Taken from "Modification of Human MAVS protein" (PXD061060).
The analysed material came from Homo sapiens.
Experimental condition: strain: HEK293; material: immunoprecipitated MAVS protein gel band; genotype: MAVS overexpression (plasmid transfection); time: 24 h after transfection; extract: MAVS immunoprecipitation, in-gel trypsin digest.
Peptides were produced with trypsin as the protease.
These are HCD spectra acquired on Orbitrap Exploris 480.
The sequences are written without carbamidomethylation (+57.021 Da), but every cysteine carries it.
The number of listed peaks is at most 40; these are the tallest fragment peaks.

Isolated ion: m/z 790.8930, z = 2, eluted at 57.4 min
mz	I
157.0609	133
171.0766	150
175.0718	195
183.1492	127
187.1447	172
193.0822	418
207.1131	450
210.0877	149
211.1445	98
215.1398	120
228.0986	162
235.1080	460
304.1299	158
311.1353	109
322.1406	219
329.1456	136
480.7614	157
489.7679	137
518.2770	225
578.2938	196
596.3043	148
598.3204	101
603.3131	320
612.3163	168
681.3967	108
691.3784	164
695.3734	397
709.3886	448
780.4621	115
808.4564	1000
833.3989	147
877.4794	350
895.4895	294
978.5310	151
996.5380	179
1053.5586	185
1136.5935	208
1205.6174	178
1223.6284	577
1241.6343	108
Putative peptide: LPGPTGSVVSTGTSFSS
Posterior probability: 98%
Close rivals: nothing close
PTMs: none
Molecular formula: C68H109N17O26
Calculated monoisotopic mass: 1579.7730 Da
Error: -1.0 ppm
Matched intensity: 63%
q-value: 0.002
From protein: Mitochondrial antiviral-signaling protein (MAVS, Q7Z434)
Observed mass: 1579.771 Da
Labelled peaks:
  175.0718 y2-H2O+
  183.1492 a2+
  193.0822 y2+
  207.1131 SF-CO internal
  211.1445 b2+
  235.1080 SF internal
  322.1406 y3-H2O+
  681.3967 a8+
  691.3784 b8-H2O+
  709.3886 b8+
  780.4621 a9+
  808.4564 b9+
  877.4794 b10-H2O+
  895.4895 b10+
  978.5310 b11-H2O+
  996.5380 b11+
  1053.5586 b12+
  1136.5935 b13-H2O+
  1223.6284 b14-H2O+
  1241.6343 b14+